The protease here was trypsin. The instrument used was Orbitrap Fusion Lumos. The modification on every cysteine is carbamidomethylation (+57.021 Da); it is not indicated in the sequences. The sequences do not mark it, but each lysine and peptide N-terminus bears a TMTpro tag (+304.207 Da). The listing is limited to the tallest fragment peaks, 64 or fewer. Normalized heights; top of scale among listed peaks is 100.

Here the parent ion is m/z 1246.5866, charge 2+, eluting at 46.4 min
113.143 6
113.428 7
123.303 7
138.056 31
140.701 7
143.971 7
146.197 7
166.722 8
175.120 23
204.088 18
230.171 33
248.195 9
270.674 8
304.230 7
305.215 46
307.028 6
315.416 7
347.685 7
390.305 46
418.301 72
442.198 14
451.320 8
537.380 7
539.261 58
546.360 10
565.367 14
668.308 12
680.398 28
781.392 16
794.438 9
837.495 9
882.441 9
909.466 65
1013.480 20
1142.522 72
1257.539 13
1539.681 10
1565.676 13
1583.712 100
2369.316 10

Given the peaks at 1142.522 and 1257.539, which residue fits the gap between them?
Taking the difference yields 115.017, in agreement with aspartate (D), residue mass 115.027.

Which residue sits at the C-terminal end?
R, that is, arginine.

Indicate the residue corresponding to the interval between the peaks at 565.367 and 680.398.
The gap is 115.031, which matches aspartate (D), residue mass 115.027.

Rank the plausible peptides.
IFDNDPTQDEMTLEGGSYR
Confidence in the match: high, 99%
Could also be: none

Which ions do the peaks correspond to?
y14 1583.712 | b1 418.301 | y10 1142.522 | b5 909.466 | y5 539.261 | a1 390.305 | intact tag 305.215 | b3 680.398 | y1 175.120 | y9 1013.480 | y7 781.392 | b2 565.367 | int DPTQ 442.198 | y14-H2O 1565.676 | y11 1257.539 | y6 668.308 | y8 882.441 | b4 794.438 | a2 537.380